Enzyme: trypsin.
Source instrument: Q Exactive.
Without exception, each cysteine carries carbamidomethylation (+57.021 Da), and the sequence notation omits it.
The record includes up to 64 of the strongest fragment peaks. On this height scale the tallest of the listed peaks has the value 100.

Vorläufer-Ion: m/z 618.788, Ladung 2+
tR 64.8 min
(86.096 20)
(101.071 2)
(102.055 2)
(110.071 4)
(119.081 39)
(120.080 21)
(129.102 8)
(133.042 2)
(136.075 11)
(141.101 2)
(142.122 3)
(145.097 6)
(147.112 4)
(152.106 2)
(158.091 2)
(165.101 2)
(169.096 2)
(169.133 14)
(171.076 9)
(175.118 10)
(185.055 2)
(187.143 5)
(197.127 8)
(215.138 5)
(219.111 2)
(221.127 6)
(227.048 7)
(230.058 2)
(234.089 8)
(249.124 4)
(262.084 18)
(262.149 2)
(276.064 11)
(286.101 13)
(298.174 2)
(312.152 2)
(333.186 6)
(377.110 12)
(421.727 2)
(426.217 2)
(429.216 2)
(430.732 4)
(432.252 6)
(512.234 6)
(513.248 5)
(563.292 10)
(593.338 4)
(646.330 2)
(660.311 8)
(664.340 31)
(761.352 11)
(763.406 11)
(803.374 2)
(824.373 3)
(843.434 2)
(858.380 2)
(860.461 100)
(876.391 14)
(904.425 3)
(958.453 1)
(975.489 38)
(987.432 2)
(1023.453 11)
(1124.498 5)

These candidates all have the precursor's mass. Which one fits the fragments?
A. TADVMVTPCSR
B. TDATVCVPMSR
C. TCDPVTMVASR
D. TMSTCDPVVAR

C, TCDPVTMVASR. The matched b and y ions number 2 for A, 2 for B, 12 for C and 1 for D.

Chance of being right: 0.99
Marked peaks:
133.042	imm C(cam)
158.091	y1-17
169.133	int. PV-28
175.118	y1
197.127	int. PV
234.089	a2
262.084	b2
262.149	y2
276.064	int. CD
298.174	int. PVT
312.152	int. DPV
333.186	y3
377.110	b3
421.727	y8-18^2
429.216	int. PVTM
430.732	y8^2
432.252	y4
563.292	y5
646.330	y6-18
664.340	y6
763.406	y7
843.434	y8-17
860.461	y8
958.453	y9-17
975.489	y9
Apparently also in the isolation window: LTFDTFSHNR, charge 2, m/z 619.30; its peaks: b2 215.138, y3 426.217, y4 513.248, y7 876.391, y8 1023.453, y9 1124.498